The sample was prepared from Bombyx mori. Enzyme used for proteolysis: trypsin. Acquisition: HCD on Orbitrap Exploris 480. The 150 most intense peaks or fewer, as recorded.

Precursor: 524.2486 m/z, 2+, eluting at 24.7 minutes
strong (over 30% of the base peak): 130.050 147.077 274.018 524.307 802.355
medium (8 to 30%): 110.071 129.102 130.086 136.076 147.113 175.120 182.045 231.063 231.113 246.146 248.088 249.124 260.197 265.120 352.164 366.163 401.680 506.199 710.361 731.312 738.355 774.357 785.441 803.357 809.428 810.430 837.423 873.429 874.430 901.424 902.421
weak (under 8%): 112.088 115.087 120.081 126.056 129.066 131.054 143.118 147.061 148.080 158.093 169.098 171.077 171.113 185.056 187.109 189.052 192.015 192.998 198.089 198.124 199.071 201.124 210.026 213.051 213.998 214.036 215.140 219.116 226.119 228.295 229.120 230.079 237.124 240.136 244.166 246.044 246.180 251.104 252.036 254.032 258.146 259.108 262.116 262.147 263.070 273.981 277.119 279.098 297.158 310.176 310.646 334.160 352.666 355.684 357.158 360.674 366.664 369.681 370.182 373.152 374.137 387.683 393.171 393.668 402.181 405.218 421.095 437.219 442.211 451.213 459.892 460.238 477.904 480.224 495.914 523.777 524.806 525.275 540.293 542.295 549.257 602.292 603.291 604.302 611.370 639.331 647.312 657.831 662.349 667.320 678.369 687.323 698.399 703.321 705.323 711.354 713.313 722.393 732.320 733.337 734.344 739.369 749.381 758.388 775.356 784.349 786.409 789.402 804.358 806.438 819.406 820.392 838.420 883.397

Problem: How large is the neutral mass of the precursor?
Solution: It is 1046.483 Da, since (m/z − 1.00728) × 2 gives that value.

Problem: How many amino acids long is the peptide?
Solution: The peptide is 9 residues long.

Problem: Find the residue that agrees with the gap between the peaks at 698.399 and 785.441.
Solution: The residue mass of serine (S) is 87.032, which matches the gap of 87.042.

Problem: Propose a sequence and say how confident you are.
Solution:
1. DM[Oxidation]SRPQAVQ (0.99)

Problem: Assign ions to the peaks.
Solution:
- 112.09: R-NH3 immonium
- 129.07: y1-H2O
- 130.05: y1-NH3
- 131.05: y1-NH3 13C
- 147.08: y1
- 148.08: y1 13C
- 199.07: b2-CH4SO
- 229.12: y2-NH3
- 246.15: y2
- 263.07: b2
- 297.16: PQA internal
- 357.16: b6-H2O^2
- 366.16: b6^2
- 366.66: b6^2 13C
- 393.17: b7-NH3^2
- 401.68: b7^2
- 402.18: b7^2 13C
- 442.21: b8-H2O^2
- 451.21: b8^2
- 506.20: b4
- 542.30: y5
- 667.32: b6-CH4SO
- 698.40: y6
- 703.32: a6
- 713.31: b6-H2O
- 731.31: b6
- 732.32: b6 13C
- 738.36: b7-CH4SO
- 774.36: a7
- 775.36: a7 13C
- 784.35: b7-H2O
- 785.44: y7
- 802.36: b7
- 803.36: b7 13C
- 804.36: b7 13C2
- 837.42: b8-CH4SO
- 838.42: b8-CH4SO 13C
- 873.43: a8
- 874.43: a8 13C
- 901.42: b8
- 902.42: b8 13C

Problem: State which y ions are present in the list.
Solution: y1, y2, y5, y6 and y7.

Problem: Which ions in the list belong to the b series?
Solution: b2, b4, b6, b7 and b8.